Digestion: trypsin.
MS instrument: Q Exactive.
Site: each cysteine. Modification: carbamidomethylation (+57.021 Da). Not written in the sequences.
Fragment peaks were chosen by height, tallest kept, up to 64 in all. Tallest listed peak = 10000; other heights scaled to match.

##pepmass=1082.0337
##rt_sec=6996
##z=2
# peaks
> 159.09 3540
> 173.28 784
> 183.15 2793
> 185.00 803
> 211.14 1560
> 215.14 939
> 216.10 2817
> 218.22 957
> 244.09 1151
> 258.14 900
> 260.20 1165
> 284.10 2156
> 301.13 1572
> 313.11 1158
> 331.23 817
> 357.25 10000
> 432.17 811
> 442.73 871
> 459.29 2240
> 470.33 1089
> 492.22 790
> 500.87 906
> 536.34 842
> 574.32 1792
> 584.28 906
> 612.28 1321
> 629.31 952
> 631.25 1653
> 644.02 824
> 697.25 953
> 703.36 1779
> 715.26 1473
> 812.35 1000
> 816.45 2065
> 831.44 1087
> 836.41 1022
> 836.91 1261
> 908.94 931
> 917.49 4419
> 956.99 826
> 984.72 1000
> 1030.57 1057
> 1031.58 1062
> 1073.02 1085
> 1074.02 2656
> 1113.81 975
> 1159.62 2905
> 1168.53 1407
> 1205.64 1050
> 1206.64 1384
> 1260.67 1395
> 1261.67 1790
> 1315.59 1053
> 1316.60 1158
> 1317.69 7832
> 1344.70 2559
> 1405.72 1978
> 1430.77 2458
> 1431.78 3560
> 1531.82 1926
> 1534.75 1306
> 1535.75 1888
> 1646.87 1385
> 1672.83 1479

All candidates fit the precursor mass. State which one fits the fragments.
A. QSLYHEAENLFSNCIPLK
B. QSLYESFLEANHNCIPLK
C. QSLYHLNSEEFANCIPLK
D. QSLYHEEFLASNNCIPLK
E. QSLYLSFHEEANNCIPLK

QSLYHEAENLFSNCIPLK, choice A.

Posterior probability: 98%
Interpreted peaks: 357.25 [y3]; 216.10 [b2]; 1405.72 [y12]; 1535.75 [y13 isotope]; 703.36 [y12++]; 1168.53 [b10-NH3]; 1206.64 [y10 isotope]; 612.28 [b5-NH3]; 1534.75 [y13]; 836.91 [y14++ isotope]; 260.20 [y2]; 1316.60 [b11-NH3 isotope]; 470.33 [y4]; 831.44 [y7]; 1073.02 [prec-H2O++]; 1315.59 [b11-NH3]; 1205.64 [y10]; 836.41 [y14++]; 812.35 [b7-NH3]; 629.31 [b5]; 908.94 [y15-H2O++]; 584.28 [b10-H2O++]
Probable co-eluting peptide: WNTDNTLGTEITLEDQLAK (2+), giving 301.13 [b2]; 331.23 [y3]; 459.29 [y4]; 574.32 [y5]; 631.25 [b5]; 816.45 [y7]; 917.49 [y8]; 1030.57 [y9]; 1159.62 [y10]; 1260.67 [y11]; 1317.69 [y12]; 1430.77 [y13]; 1531.82 [y14]